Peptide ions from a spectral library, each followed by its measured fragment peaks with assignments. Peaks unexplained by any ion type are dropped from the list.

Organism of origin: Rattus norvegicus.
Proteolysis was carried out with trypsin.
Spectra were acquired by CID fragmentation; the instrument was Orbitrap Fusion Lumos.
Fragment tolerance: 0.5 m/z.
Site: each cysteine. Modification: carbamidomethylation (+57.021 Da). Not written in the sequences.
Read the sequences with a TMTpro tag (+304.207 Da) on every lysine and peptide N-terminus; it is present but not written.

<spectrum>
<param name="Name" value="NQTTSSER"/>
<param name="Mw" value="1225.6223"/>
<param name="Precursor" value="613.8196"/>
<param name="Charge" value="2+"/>
<mz_values>419.38 460.25 461.07 547.20 604.91 648.37 680.39 749.35 750.17 836.40 905.48 923.39 1034.50 1052.56</mz_values>
<intensity_values>61 196 53 106 999 66 98 85 51 88 48 55 63 255</intensity_values>
<assignment>"b1+" "y4-H2O+" "y4-H2O+ M+1" "b2+" "precursor-H2O++" "b3+" "y6+" "b4+" "b4+ M+1" "b5+" "b6-H2O+" "b6+" "b7-H2O+" "b7+"</assignment>
</spectrum>
Assignment confidence: 99%

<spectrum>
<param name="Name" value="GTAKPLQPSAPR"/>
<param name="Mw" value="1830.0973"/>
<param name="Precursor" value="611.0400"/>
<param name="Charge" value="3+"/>
<mz_values>272.14 463.24 483.97 510.32 527.27 528.24 534.31 589.05 605.23 649.57 653.04 655.33 685.04 735.66 745.21 771.47 780.60 865.48 866.46</mz_values>
<intensity_values>77 69 993 92 600 162 83 281 208 106 999 136 138 155 125 120 324 770 279</intensity_values>
<assignment>"y2+" "b2+" "b4++" "y5-NH3+" "y5+" "y5+ M+1" "b3+" "b6++" "precursor-H2O+++" "y9++" "b7++" "y6+" "y10++" "y11++" "b9++" "b10-H2O++" "b10++" "y8+" "y8+ M+1"</assignment>
</spectrum>
Assignment confidence: 99%

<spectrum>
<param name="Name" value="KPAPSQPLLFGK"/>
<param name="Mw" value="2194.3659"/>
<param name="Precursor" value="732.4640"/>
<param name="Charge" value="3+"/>
<mz_values>369.28 451.31 453.44 490.00 508.33 509.30 554.10 600.43 609.33 655.37 656.32 714.41 737.46 768.47 769.49 771.09 844.71 873.16 881.56 905.58 906.65 978.60 979.60 1217.72 1218.79 1290.78 1458.82 1459.88</mz_values>
<intensity_values>160 155 210 115 529 63 42 177 770 707 173 579 151 344 73 999 422 95 83 147 42 580 226 118 40 64 76 58</intensity_values>
<assignment>"b1++" "y1+" "b3++" "y6++" "y2+" "y2+ M+1" "y7++" "b6-H2O++" "b6++" "y3+" "y3+ M+1" "b8++" "b1+" "y4+" "y4+ M+1" "b9++" "b10++" "b11++" "y5+" "b3+" "b3+ M+1" "y6+" "y6+ M+1" "b6+" "b6+ M+1" "y9+" "y11+" "y11+ M+1"</assignment>
</spectrum>
Assignment confidence: 99%

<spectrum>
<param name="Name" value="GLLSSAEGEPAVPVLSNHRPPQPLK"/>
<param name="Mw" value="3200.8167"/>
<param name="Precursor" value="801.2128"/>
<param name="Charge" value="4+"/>
<mz_values>451.30 475.41 588.38 596.73 658.97 675.37 685.83 708.74 739.67 740.57 744.44 762.49 833.44 894.34 962.58 1019.57 1027.95 1122.59 1148.62 1149.61 1415.83</mz_values>
<intensity_values>83 51 100 340 104 57 464 81 72 214 43 46 57 999 88 52 285 52 367 300 46</intensity_values>
<assignment>"y1+" "b2+" "b3+" "y13+++" "b11++" "b4+" "y16+++" "b12++" "y10++" "b19+++" "b5-H2O+" "b5+" "b6+" "y13++" "b7+" "b8+" "y16++" "y7-NH3+" "b9+" "b9+ M+1" "b12+"</assignment>
</spectrum>
Assignment confidence: 99%

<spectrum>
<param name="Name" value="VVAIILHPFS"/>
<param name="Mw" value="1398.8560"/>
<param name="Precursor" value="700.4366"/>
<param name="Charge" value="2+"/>
<mz_values>235.13 332.19 350.18 404.27 469.23 487.24 503.45 525.94 574.44 575.34 600.36 687.45 688.53 691.53 800.52 801.54 913.64 914.61 996.57 1022.69 1050.68 1051.66</mz_values>
<intensity_values>43 44 181 56 133 69 56 710 185 26 63 252 116 148 414 76 999 188 37 80 363 79</intensity_values>
<assignment>"y2-H2O+" "y3-H2O+" "y3+" "b1+" "y4-H2O+" "y4+" "b2+" "b7++" "b3+" "b3+ M+1" "y5+" "b4+" "b4+ M+1" "precursor-H2O++" "b5+" "b5+ M+1" "b6+" "b6+ M+1" "y9+" "a7+" "b7+" "b7+ M+1"</assignment>
</spectrum>
Assignment confidence: 99%

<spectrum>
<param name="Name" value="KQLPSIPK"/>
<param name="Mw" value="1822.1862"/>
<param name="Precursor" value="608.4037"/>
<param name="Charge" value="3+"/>
<mz_values>433.29 451.30 452.25 489.74 538.37 548.38 549.38 581.92 602.53 638.58 661.43 845.53 846.58</mz_values>
<intensity_values>282 286 86 999 107 929 186 199 269 603 87 544 258</intensity_values>
<assignment>"b2++ or y1-H2O+" "y1+" "y1+ M+1" "b3++" "b4++" "y2+" "y2+ M+1" "b5++" "precursor-H2O+++" "b6++" "y3+" "y5+" "y5+ M+1"</assignment>
</spectrum>
Assignment confidence: 99%